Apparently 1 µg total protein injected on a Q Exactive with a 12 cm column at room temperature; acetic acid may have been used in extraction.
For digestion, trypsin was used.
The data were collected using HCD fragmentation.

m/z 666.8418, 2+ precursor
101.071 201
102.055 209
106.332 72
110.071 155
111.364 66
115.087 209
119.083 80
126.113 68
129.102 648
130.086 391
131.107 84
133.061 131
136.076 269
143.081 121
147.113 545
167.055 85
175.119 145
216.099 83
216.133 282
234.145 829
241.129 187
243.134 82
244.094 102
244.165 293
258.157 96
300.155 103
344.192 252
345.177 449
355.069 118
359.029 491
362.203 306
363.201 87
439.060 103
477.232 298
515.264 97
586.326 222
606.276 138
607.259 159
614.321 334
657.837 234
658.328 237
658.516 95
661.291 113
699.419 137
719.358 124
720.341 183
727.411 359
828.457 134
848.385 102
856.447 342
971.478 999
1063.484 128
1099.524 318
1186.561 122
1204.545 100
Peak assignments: 101.07 -> immonium Q, 102.06 -> immonium E, 129.10 -> y1-H2O, 130.09 -> y1-NH3, 147.11 -> y1, 216.10 -> int. QS, 216.13 -> y2-H2O, 234.15 -> y2, 241.13 -> b2-NH3, 243.13 -> int. LE, 244.09 -> int. DQ, 258.16 -> b2, 344.19 -> y3-H2O, 345.18 -> y3-NH3, 362.20 -> y3, 477.23 -> y4, 515.26 -> b4, 586.33 -> a5, 606.28 -> y5, 614.32 -> b5, 657.84 -> prec-H2O²⁺, 658.33 -> prec-NH3²⁺, 699.42 -> a6, 719.36 -> y6, 727.41 -> b6, 828.46 -> a7, 856.45 -> b7, 971.48 -> b8, 1099.52 -> b9, 1186.56 -> b10
Call: TREQVLEDQSK
How sure: firm, 99%
Formula: C54H93N17O22
Bond coverage: 8 of 10
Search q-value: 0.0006
Order not fixed by the main ion series: T1-R2, E3-Q4